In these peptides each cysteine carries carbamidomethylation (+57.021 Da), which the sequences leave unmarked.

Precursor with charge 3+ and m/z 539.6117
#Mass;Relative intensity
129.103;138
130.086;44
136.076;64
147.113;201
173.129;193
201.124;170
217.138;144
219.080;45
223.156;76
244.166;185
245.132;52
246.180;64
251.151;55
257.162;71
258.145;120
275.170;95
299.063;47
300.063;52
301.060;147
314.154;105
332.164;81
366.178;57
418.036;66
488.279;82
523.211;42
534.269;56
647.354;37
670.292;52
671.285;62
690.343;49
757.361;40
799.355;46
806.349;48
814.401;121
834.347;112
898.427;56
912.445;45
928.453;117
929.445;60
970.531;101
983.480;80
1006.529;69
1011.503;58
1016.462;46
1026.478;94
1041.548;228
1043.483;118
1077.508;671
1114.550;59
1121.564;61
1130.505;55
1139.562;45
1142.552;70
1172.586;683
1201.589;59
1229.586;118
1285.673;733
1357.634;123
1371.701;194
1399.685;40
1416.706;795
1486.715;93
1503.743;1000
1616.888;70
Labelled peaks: 129.10 [y1-H2O], 130.09 [y1-NH3], 147.11 [y1], 173.13 [a2], 201.12 [b2], 217.14 [ML-CO internal], 219.08 [SM internal], 245.13 [ML internal], 257.16 [y2-H2O], 258.15 [y2-NH3], 275.17 [y2], 314.15 [b3-H2O], 332.16 [b3], 488.28 [y4], 814.40 [y8], 1041.55 [y10], 1172.59 [y11], 1285.67 [y12], 1399.69 [y13-NH3], 1416.71 [y13], 1486.72 [y14-NH3], 1503.74 [y14]
Candidate peptides:
1) LSMLMARPGGDNVQK [99%]
PTMs: none
Molecular formula: C67H117N21O21S2
Precursor error: -2.6 ppm
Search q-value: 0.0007
Observed mass: 1615.813 Da

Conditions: The study covers Spodoptera frugiperda and Trichoplusia ni. Digestion was done with trypsin. Note that fragments of known charge are reported as if singly charged.